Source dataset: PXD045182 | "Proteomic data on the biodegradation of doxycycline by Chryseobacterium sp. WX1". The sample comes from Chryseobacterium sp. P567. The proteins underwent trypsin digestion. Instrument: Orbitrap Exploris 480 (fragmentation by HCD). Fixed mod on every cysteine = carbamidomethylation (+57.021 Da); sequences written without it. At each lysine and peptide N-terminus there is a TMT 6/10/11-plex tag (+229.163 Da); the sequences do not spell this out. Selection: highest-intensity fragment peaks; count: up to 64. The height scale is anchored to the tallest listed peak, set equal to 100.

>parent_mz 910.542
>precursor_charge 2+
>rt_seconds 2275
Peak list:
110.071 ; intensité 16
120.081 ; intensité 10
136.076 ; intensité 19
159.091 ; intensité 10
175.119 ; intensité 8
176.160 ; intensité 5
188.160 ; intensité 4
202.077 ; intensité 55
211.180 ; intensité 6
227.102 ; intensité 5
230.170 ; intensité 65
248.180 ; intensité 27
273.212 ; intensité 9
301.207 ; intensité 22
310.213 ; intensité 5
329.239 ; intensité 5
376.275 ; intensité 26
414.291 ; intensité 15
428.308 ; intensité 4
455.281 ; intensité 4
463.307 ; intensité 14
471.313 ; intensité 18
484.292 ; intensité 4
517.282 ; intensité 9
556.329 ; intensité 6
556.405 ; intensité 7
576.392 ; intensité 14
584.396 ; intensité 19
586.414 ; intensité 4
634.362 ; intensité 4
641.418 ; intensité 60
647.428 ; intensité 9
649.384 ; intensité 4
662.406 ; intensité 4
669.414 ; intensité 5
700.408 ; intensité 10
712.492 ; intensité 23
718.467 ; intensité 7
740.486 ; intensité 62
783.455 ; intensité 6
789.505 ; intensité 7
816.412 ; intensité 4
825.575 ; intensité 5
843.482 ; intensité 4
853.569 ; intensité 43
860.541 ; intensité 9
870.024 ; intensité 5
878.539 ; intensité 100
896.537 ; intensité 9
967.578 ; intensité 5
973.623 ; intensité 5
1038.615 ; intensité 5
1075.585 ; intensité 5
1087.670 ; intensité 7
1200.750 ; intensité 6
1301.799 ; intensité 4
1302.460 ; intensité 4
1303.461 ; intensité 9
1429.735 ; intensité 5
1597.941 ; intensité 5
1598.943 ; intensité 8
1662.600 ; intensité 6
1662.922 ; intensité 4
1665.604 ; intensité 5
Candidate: AM[+15.9949]ATLNLAAAAISK, very high, 99%
PTMs: oxidation on M2 | Theoretical neutral mass: 1819.0643 Da | Intensity explained: 39% | Backbone bonds with an ion: 12 of 13 | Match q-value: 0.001 | Measured neutral mass: 1819.069 Da | Order not shown by the fragments: M2-A3
Ion assignments: cleaved tag at 230.170, a1 at 273.212, b1 at 301.207, y1 at 376.275, b3-CH4SO at 455.281, y2 at 463.307, b4-CH4SO at 556.329, y3 at 576.392, y4 at 647.428, b5-CH4SO at 669.414, y5 at 718.467, b6-CH4SO at 783.455, y6 at 789.505, y7 at 860.541, p-CH4SO 2+ at 878.539, b7-CH4SO at 896.537, b8-CH4SO at 967.578, y8 at 973.623, b9-CH4SO at 1038.615, y9 at 1087.670, y10 at 1200.750, y11 at 1301.799